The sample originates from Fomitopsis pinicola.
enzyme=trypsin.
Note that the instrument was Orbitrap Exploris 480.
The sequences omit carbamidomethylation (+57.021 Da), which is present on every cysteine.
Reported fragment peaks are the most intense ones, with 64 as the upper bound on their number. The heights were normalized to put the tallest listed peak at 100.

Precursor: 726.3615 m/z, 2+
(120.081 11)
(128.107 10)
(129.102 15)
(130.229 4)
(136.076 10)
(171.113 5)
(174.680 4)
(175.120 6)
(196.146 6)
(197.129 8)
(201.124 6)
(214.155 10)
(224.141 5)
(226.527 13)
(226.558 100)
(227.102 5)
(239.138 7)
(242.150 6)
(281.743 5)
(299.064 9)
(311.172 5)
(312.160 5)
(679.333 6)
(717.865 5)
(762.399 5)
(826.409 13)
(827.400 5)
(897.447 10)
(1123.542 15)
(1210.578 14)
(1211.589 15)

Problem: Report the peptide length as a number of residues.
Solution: 12 residues in total.

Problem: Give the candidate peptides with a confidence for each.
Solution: QLSPEAFEEVFR (99%)

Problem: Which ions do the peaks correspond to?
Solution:
  120.081 immonium F
  175.120 y1
  214.155 a2
  224.141 b2-H2O
  242.150 b2
  311.172 b3-H2O
  826.409 y6
  897.447 y7
  1123.542 y9
  1210.578 y10
  1211.589 y10 iso1